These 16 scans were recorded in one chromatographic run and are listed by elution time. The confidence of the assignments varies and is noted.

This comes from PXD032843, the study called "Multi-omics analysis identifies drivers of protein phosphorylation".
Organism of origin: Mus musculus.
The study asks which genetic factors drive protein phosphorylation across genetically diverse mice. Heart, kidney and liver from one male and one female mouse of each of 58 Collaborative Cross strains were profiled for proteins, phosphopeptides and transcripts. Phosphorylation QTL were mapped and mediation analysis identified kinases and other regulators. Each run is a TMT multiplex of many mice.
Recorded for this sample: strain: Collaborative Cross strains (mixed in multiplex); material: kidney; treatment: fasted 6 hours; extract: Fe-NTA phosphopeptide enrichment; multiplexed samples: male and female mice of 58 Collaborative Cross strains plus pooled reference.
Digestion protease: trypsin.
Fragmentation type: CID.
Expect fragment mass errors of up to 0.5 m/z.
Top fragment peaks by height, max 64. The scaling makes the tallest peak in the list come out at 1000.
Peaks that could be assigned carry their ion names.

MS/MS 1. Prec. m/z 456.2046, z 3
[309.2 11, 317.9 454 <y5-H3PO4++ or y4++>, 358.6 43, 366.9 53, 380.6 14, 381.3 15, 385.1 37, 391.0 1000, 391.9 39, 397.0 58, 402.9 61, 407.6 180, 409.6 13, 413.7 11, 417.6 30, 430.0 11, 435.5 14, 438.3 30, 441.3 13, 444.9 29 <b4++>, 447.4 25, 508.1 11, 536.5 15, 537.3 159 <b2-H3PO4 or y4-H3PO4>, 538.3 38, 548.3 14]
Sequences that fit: {"[+304.2071]-YS[+79.9663]PRHS[+79.9663]R": 0.75, "[+304.2071]-Y[+79.9663]SPRHS[+79.9663]R": 0.10, "[+304.2071]-Y[+79.9663]S[+79.9663]PRHSR": 0.10}
Same sequence; the site is what is uncertain.

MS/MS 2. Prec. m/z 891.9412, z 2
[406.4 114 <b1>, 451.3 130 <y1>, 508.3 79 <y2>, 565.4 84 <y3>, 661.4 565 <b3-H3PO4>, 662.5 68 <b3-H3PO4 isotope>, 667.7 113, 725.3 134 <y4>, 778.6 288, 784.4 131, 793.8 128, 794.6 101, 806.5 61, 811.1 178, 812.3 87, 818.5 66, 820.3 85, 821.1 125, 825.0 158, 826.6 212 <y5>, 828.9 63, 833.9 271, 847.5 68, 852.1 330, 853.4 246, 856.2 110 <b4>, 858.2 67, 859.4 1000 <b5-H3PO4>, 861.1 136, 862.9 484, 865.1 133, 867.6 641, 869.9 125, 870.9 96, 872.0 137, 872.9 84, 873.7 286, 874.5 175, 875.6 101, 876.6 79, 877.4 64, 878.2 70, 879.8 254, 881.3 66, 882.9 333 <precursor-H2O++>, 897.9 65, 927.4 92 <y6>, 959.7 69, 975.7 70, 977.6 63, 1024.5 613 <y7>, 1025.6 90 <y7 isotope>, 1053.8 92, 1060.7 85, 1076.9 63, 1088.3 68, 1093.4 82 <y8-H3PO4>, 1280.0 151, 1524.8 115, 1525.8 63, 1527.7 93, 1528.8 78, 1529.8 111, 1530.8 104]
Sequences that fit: {"[+304.2071]-TWS[+79.9663]PTTC[+57.0215]GGK[+304.2071]": 0.98}

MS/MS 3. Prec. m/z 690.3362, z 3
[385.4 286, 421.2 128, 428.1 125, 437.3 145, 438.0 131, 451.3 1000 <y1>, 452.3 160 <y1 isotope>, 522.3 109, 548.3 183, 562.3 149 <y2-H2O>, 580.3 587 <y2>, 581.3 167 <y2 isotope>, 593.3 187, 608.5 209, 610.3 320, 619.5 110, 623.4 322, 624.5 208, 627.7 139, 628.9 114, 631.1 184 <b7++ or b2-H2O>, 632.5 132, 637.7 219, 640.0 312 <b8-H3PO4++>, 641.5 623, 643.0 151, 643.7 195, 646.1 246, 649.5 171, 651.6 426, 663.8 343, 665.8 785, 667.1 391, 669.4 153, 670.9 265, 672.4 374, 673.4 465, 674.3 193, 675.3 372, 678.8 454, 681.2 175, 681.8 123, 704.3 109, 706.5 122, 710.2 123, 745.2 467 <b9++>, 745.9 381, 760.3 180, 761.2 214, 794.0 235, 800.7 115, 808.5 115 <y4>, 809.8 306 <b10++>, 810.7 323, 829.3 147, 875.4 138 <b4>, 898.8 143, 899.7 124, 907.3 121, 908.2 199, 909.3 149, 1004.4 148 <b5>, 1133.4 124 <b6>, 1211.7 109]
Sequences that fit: {"[+304.2071]-YT[+79.9663]PEEEQDLEK[+304.2071]": 0.70, "[+304.2071]-Y[+79.9663]TPEEEQDLEK[+304.2071]": 0.25}
Same sequence; the site is what is uncertain.

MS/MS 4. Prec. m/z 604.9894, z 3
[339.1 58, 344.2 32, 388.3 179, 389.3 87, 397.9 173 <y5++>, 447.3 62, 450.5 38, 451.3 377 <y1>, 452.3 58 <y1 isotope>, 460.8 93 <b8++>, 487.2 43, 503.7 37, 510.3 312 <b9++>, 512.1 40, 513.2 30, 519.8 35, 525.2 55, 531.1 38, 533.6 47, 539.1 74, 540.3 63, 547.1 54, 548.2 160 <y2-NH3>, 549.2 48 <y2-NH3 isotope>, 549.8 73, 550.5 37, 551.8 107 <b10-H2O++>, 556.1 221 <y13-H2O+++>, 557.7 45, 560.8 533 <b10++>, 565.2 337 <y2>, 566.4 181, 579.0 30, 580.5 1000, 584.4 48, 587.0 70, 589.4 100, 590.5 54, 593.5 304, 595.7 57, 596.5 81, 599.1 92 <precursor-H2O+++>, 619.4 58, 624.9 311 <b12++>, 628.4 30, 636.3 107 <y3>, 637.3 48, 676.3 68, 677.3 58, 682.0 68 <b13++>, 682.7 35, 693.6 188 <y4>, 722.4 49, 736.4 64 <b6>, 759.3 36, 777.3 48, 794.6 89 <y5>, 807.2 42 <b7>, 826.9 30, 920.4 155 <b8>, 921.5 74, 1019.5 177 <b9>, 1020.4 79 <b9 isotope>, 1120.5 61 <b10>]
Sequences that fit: {"[+42.0106]-SS[+79.9663]SRPVALVTGANK[+304.2071]": 0.45, "[+42.0106]-SSS[+79.9663]RPVALVTGANK[+304.2071]": 0.35, "[+42.0106]-S[+79.9663]SSRPVALVTGANK[+304.2071]": 0.15}
Same sequence; the site is what is uncertain.

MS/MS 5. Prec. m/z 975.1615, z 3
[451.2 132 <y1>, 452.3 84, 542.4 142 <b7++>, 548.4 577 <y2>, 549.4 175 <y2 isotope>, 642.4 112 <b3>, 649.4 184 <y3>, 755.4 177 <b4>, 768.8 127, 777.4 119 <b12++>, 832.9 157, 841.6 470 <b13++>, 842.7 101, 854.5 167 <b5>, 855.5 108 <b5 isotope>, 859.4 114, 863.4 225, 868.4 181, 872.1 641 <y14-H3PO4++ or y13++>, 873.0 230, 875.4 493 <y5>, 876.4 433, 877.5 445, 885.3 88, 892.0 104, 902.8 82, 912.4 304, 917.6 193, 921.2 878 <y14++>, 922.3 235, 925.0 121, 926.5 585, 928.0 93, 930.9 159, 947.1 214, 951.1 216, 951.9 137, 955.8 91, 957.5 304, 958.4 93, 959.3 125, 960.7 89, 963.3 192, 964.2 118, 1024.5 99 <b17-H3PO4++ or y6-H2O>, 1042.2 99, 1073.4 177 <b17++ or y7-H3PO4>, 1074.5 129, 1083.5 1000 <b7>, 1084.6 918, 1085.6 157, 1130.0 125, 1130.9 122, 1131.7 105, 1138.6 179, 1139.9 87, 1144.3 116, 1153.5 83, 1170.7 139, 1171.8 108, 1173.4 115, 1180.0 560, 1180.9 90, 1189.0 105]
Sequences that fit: {"[+304.2071]-SIHIVNDPGSQTQAES[+79.9663]PETPK[+304.2071]": 0.98}

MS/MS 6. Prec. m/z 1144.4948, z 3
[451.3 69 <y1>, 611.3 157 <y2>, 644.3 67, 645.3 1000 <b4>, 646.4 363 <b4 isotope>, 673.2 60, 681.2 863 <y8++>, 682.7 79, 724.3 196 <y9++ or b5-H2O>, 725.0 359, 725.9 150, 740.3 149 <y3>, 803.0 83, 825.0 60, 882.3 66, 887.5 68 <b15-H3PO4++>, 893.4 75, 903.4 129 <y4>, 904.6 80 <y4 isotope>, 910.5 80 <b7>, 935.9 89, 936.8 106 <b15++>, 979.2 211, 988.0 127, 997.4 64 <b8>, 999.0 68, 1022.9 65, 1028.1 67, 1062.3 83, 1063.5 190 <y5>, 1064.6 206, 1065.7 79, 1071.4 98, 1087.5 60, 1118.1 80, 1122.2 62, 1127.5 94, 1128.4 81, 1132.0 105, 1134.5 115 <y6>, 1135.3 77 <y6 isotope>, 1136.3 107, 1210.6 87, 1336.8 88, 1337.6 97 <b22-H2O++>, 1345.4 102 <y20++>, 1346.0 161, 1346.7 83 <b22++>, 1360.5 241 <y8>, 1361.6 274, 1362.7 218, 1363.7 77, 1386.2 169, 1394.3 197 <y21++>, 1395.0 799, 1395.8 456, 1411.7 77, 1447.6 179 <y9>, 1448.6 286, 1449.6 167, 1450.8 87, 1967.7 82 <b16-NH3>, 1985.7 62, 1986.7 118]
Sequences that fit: {"[+304.2071]-GGPEPPASS[+79.9663]EM[+15.9949]DDNSLSPEAC[+57.0215]YEC[+57.0215]K[+304.2071]": 0.65, "[+304.2071]-GGPEPPAS[+79.9663]SEM[+15.9949]DDNSLSPEAC[+57.0215]YEC[+57.0215]K[+304.2071]": 0.15, "[+304.2071]-GGPEPPASSEM[+15.9949]DDNS[+79.9663]LSPEAC[+57.0215]YEC[+57.0215]K[+304.2071]": 0.15}
Same sequence; the site is what is uncertain.

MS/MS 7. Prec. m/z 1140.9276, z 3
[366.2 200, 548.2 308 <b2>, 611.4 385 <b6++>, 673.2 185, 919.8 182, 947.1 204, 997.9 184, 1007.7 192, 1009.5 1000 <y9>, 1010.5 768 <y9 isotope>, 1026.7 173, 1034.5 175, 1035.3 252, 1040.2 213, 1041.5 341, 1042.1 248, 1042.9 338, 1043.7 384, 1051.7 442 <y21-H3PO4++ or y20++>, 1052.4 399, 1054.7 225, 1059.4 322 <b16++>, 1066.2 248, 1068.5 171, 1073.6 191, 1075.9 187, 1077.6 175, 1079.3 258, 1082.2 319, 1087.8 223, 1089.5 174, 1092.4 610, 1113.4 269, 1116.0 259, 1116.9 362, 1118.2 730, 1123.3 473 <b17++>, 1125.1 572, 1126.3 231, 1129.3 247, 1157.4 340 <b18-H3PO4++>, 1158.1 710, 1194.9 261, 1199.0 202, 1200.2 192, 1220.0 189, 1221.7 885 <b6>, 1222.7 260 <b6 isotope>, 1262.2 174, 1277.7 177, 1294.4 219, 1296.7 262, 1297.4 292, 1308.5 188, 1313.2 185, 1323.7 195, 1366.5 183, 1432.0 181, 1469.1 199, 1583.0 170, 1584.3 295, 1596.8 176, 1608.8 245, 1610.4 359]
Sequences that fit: {"[+304.2071]-QDAIGK[+304.2071]PPPSSTSAGNQS[+79.9663]PPETPVLTR": 0.40, "[+304.2071]-QDAIGK[+304.2071]PPPSSTSAGNQSPPET[+79.9663]PVLTR": 0.10}
Same sequence; the site is what is uncertain.

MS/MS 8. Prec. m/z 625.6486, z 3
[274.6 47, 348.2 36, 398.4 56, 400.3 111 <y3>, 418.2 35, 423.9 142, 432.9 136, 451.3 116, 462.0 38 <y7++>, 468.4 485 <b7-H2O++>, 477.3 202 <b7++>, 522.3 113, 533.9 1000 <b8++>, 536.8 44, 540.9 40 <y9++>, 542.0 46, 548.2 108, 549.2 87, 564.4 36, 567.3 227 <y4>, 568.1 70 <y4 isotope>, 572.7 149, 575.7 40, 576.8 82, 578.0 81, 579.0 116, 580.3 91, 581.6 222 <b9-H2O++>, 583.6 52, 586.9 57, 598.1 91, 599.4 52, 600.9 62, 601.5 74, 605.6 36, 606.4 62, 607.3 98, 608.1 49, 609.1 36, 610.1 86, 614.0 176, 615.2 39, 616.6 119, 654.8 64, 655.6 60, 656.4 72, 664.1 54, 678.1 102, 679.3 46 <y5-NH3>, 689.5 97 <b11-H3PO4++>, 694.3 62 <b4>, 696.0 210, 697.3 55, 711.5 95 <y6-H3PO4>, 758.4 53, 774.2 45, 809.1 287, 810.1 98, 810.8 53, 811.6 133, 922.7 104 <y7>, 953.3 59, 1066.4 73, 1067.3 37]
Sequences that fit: {"[+304.2071]-NAGFTSALLES[+79.9663]PQR": 0.99}

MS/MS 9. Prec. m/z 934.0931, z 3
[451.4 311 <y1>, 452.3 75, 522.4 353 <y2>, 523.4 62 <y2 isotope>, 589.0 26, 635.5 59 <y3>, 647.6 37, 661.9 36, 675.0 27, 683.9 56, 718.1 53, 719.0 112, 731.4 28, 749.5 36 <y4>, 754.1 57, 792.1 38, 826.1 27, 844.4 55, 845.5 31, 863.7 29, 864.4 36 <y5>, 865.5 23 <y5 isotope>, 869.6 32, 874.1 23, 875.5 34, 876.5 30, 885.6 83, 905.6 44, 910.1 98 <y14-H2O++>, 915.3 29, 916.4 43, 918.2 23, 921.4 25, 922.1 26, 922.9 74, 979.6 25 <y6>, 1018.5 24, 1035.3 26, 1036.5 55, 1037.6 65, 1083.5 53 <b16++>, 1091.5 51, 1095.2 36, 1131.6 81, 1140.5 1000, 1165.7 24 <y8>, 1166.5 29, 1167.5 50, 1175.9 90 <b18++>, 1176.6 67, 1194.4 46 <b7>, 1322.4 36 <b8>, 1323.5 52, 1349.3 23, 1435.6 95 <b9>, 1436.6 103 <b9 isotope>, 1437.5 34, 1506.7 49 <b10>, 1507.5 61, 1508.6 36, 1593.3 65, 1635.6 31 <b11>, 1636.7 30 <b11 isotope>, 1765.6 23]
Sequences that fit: {"[+304.2071]-FDDS[+79.9663]DTEQIAEEGDDNLAK[+304.2071]": 0.65, "[+304.2071]-FDDSDT[+79.9663]EQIAEEGDDNLAK[+304.2071]": 0.30}
Same sequence; the site is what is uncertain.

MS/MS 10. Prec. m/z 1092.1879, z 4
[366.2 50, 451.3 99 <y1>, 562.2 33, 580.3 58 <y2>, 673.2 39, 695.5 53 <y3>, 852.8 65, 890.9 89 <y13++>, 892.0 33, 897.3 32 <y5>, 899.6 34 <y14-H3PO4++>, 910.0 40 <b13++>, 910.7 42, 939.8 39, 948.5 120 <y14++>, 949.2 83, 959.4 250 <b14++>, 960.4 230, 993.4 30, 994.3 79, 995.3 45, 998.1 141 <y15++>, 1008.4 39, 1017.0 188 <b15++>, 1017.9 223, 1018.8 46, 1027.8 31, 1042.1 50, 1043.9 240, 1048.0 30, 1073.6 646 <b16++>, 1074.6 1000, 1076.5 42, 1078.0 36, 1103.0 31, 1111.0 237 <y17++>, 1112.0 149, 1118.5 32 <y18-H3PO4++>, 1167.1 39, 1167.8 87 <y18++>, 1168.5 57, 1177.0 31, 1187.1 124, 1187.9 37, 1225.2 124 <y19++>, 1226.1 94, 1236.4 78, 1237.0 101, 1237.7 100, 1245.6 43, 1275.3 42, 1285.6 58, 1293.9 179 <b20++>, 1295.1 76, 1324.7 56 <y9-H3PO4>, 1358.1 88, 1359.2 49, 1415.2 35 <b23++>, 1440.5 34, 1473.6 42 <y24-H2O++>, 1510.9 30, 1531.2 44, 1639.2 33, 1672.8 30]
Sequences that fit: {"[+304.2071]-FSEMM[+15.9949]DHM[+15.9949]GGDEDVDLPEVDGADDDS[+79.9663]QDSDDEK[+304.2071]": 0.55, "[+304.2071]-FSEM[+15.9949]M[+15.9949]DHMGGDEDVDLPEVDGADDDSQDS[+79.9663]DDEK[+304.2071]": 0.10, "[+304.2071]-FSEMM[+15.9949]DHM[+15.9949]GGDEDVDLPEVDGADDDSQDS[+79.9663]DDEK[+304.2071]": 0.10, "[+304.2071]-FSEM[+15.9949]MDHM[+15.9949]GGDEDVDLPEVDGADDDSQDS[+79.9663]DDEK[+304.2071]": 0.10}
Same sequence; the site is what is uncertain.

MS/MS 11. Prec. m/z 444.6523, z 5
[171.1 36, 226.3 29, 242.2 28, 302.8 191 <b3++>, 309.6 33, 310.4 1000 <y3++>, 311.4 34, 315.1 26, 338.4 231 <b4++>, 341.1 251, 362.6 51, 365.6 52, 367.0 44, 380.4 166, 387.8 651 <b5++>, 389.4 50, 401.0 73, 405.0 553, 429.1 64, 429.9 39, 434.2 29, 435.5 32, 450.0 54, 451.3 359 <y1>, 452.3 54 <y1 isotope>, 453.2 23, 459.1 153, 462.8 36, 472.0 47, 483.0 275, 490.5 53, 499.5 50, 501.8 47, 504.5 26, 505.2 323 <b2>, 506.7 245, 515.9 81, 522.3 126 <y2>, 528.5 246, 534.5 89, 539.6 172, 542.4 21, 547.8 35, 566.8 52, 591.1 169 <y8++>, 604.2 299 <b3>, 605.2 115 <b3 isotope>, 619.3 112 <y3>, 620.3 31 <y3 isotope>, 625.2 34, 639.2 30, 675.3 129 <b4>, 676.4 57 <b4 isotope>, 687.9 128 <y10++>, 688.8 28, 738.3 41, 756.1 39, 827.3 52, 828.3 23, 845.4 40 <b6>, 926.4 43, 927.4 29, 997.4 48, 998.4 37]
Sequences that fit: {"[+304.2071]-EAVAVAPPPS[+79.9663]PSLPAK[+304.2071]": 0.75, "[+304.2071]-EAVAVAPPPSPS[+79.9663]LPAK[+304.2071]": 0.20}
Same sequence; the site is what is uncertain.

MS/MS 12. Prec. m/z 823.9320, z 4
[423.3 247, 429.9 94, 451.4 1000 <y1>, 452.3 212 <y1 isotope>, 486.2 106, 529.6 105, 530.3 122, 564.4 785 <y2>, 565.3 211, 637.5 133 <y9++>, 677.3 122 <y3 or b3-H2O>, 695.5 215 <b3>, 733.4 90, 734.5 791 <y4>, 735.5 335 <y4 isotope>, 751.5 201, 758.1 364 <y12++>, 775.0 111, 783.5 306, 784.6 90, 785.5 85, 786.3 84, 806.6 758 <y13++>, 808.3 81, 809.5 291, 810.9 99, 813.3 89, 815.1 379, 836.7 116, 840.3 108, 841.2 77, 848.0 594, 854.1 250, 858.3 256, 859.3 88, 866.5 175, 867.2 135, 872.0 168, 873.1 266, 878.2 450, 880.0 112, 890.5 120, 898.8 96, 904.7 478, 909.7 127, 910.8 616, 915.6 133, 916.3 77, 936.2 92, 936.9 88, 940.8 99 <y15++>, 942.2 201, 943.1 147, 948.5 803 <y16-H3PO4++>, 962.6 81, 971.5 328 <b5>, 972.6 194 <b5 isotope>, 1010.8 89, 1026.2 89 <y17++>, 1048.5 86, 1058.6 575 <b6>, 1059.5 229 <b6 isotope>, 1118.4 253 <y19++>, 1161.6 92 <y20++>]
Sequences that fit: {"[+304.2071]-NYLYLSPSGNTS[+79.9663]PPGSPTQNVGLLK[+304.2071]": 0.55, "[+304.2071]-NYLYLSPS[+79.9663]GNTSPPGSPTQNVGLLK[+304.2071]": 0.15, "[+304.2071]-NYLYLSPSGNTSPPGS[+79.9663]PTQNVGLLK[+304.2071]": 0.15, "[+304.2071]-NYLYLSPSGNT[+79.9663]SPPGSPTQNVGLLK[+304.2071]": 0.10}
Same sequence; the site is what is uncertain.

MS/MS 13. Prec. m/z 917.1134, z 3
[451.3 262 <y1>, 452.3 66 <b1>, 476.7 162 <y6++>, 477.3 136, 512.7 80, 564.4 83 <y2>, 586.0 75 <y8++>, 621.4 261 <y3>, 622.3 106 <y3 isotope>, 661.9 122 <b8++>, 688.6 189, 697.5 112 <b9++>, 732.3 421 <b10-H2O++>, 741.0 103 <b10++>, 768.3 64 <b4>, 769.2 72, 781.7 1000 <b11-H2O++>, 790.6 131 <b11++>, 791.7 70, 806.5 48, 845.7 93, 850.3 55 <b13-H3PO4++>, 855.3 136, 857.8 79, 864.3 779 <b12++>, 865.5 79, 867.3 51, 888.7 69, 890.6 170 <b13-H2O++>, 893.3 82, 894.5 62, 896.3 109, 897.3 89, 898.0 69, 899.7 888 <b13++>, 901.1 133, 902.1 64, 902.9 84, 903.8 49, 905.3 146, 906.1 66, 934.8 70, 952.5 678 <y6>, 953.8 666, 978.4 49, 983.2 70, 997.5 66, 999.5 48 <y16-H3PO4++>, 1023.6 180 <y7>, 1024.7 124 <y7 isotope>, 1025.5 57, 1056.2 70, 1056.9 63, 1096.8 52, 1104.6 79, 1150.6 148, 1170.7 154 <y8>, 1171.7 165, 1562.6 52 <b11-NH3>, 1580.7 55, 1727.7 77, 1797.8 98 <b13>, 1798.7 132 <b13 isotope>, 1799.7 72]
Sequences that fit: {"[+304.2071]-FDSNEEDT[+79.9663]ASVFAPSFGLK[+304.2071]": 0.55, "[+304.2071]-FDS[+79.9663]NEEDTASVFAPSFGLK[+304.2071]": 0.30, "[+304.2071]-FDSNEEDTAS[+79.9663]VFAPSFGLK[+304.2071]": 0.10}
Same sequence; the site is what is uncertain.

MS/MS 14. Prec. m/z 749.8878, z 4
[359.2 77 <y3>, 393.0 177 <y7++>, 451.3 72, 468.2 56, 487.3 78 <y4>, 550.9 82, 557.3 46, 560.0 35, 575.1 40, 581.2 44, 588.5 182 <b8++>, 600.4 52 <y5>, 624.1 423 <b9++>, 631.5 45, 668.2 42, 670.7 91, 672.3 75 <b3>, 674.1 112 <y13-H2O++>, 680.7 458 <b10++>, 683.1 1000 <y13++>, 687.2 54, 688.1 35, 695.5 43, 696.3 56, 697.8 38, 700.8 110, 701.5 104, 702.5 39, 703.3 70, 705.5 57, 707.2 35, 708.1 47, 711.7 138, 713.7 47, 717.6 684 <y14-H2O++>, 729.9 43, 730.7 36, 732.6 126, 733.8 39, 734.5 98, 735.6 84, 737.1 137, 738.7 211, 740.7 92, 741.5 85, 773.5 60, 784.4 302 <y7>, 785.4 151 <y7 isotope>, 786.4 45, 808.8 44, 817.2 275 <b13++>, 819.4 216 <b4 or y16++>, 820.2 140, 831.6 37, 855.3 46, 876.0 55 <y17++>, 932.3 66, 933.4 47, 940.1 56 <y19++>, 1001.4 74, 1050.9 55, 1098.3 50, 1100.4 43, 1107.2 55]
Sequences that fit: {"[+304.2071]-S[+79.9663]TVFLSVGAIEGSPPSADLPSLQPSR": 0.45, "[+304.2071]-ST[+79.9663]VFLSVGAIEGSPPSADLPSLQPSR": 0.40}
Same sequence; the site is what is uncertain.

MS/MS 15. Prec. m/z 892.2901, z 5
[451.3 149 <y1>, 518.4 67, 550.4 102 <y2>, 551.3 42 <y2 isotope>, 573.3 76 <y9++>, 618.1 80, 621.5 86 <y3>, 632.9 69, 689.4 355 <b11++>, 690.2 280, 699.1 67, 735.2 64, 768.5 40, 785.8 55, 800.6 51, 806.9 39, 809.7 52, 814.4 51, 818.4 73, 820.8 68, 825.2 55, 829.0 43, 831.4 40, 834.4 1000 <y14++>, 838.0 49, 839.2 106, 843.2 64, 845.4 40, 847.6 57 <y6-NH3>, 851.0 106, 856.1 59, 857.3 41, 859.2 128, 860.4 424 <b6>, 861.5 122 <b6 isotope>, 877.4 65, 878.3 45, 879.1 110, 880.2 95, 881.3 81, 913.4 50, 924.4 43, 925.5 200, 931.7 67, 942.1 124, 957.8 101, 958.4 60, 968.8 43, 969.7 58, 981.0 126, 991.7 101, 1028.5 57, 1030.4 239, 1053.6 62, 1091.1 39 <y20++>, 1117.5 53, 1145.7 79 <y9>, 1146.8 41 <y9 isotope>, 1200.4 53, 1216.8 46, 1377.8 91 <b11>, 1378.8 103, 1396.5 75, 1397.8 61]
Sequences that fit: {"[+304.2071]-ASPATQPPPLLPPST[+79.9663]PGPDATVVGSAPTPLLPPSATAAVK[+304.2071]": 0.35, "[+304.2071]-ASPATQPPPLLPPS[+79.9663]TPGPDATVVGSAPTPLLPPSATAAVK[+304.2071]": 0.20, "[+304.2071]-ASPATQPPPLLPPSTPGPDAT[+79.9663]VVGSAPTPLLPPSATAAVK[+304.2071]": 0.10, "[+304.2071]-ASPATQPPPLLPPSTPGPDATVVGS[+79.9663]APTPLLPPSATAAVK[+304.2071]": 0.10}
Same sequence; the site is what is uncertain.

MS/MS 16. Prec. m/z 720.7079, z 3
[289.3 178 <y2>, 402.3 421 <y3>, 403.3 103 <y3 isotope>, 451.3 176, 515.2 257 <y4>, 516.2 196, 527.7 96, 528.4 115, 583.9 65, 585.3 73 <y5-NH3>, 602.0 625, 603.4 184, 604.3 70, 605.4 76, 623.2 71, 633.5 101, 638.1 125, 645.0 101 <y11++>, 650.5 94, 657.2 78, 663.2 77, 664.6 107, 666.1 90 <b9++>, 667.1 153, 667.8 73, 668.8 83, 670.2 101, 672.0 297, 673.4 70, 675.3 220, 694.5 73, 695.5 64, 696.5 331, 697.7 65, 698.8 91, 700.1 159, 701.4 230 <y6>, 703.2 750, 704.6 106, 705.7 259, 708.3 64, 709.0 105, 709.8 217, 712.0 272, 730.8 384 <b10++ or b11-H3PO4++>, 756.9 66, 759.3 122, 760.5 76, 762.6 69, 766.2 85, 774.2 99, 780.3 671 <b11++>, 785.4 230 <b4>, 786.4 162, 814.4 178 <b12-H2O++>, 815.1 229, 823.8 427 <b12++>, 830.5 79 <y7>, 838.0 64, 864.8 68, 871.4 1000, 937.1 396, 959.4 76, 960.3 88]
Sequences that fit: {"[+304.2071]-SS[+79.9663]LISSLEEEVSILNR": 0.35, "[+304.2071]-SSLISS[+79.9663]LEEEVSILNR": 0.30, "[+304.2071]-SSLIS[+79.9663]SLEEEVSILNR": 0.25, "[+304.2071]-S[+79.9663]SLISSLEEEVSILNR": 0.10}
Same sequence; the site is what is uncertain.